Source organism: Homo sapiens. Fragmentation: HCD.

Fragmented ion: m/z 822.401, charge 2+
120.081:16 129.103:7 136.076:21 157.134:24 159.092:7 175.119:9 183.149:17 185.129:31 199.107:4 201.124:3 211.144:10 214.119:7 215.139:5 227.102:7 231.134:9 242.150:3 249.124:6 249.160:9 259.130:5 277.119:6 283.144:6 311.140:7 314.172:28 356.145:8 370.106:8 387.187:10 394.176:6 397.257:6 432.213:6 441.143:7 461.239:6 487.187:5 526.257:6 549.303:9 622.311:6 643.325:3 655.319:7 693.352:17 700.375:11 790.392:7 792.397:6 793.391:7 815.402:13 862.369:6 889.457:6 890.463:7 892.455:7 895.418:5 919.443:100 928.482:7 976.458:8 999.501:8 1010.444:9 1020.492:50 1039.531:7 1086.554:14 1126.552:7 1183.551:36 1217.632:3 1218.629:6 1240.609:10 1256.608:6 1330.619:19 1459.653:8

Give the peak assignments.
175.119 y1; 622.311 y4; 693.352 y5; 919.443 y7; 1020.492 y8; 1183.551 y9; 1330.619 y10; 1459.653 y11; 185.129 b2; 314.172 b3; 461.239 b4; 157.134 a2; 199.107 internal TP; 227.102 internal PE; 249.124 internal EF-CO; 277.119 internal EF; 283.144 internal FY-CO; 311.140 internal FY; 120.081 F immonium; 136.076 Y immonium; 159.092 W immonium

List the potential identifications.
ALEFYTPEAFNWR (probable)

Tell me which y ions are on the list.
y1, y4, y5, y7, y8, y9, y10 and y11.

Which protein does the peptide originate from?
Dipeptidyl peptidase 3 (DPP3, Q9NY33), residues 553 to 565.